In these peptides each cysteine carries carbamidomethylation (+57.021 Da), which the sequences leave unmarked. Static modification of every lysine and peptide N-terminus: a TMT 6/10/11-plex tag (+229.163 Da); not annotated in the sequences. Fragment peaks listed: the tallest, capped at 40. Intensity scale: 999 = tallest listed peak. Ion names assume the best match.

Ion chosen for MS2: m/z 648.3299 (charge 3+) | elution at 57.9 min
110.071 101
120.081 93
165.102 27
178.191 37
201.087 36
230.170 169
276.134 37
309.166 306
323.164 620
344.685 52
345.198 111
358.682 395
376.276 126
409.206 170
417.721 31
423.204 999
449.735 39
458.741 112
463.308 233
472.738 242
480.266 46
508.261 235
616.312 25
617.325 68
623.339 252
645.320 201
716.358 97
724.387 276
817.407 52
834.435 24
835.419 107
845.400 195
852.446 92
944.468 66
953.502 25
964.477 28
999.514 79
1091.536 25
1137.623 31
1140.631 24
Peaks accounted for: y1 at 376.276, y2 at 463.308, y3 at 623.339, y4 at 724.387, y5 at 852.446, y6 at 999.514, b1 at 345.198, b2 at 508.261, b3 at 645.320, b3++ at 323.164, b4 at 716.358, b4++ at 358.682, b5 at 845.400, b5++ at 423.204, b6 at 944.468, b6++ at 472.738, b7 at 1091.536, y5-H2O at 834.435, y5-NH3 at 835.419, y5-H2O++ at 417.721, a2 at 480.266, a3 at 617.325, a5 at 817.407, internal-AE at 201.087, internal-FQ at 276.134, imm(H) at 110.071, imm(F) at 120.081, cleaved tag at 230.170
Match: DYHAEVFQTCSK - confident
Chemical formula: C80[13C]8H133N19[15N]2O26S
Error: +0.9 ppm
Backbone bonds with an ion: 11 of 11
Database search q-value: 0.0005
From protein: Enoyl-CoA hydratase domain-containing protein 3, mitochondrial (ECHDC3, Q96DC8)
Species: Homo sapiens
Residues the ladder does not order: none

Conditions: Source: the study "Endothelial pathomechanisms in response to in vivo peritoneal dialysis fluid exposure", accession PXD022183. The sample material stems from Homo sapiens. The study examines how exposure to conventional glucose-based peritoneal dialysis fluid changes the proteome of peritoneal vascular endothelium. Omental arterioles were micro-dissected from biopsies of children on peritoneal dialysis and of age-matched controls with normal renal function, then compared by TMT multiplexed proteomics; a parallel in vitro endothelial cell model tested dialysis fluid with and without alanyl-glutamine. The sample was digested using trypsin. Spectra were acquired by HCD fragmentation; the instrument was Q Exactive.